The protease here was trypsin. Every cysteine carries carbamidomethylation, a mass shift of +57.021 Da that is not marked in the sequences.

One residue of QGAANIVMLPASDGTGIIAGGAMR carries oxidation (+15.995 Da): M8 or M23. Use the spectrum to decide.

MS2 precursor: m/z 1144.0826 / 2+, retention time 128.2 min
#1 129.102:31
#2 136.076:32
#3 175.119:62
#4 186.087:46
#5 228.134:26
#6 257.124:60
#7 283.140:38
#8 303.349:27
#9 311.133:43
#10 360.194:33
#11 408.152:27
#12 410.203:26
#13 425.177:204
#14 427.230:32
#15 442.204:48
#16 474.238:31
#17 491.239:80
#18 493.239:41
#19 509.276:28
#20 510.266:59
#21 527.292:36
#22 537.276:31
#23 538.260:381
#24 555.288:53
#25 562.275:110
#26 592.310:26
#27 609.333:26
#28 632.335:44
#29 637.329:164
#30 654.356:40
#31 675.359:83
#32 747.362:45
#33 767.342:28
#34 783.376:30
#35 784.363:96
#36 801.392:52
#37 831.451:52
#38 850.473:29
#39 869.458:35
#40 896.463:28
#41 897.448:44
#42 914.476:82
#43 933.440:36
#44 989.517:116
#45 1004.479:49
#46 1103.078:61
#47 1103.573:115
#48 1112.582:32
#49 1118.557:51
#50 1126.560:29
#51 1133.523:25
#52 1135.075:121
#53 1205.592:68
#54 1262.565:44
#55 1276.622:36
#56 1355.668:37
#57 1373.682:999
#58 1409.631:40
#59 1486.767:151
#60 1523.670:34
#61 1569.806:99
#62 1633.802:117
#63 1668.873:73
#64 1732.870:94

M8 bears the modification, and the peptide is QGAANIVM[+15.9949]LPASDGTGIIAGGAMR. Take y6+ at 562.275, y15+ at 1373.682 and y16+ at 1486.767: this evidence fits M8 and not M23.

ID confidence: confident, 99%
Fragment ions:
m/z 175.12: y1+
m/z 491.24: y5+
m/z 562.28: y6+
m/z 675.36: y7+
m/z 1118.56: y12+
m/z 1205.59: y13+
m/z 1276.62: y14+
m/z 1373.68: y15+
m/z 1486.77: y16+
m/z 1633.80: y17+
m/z 1732.87: y18+
m/z 186.09: b2+
m/z 257.12: b3+
m/z 442.20: b5+
m/z 555.29: b6+
m/z 654.36: b7+
m/z 801.39: b8+
m/z 914.48: b9+
m/z 1355.67: y15-H2O+
m/z 1569.81: y17-CH4SO+
m/z 1668.87: y18-CH4SO+
m/z 311.13: b4-NH3+
m/z 425.18: b5-NH3+
m/z 537.28: b6-H2O+
m/z 538.26: b6-NH3+
m/z 637.33: b7-NH3+
m/z 783.38: b8-H2O+
m/z 784.36: b8-NH3+
m/z 850.47: b9-CH4SO+
m/z 896.46: b9-H2O+
m/z 897.45: b9-NH3+
m/z 527.29: a6+
m/z 1135.08: precursor-H2O++
m/z 228.13: int(NI)
m/z 360.19: int(IVM[+15.9949])
m/z 474.24: int(NIVM[+15.9949])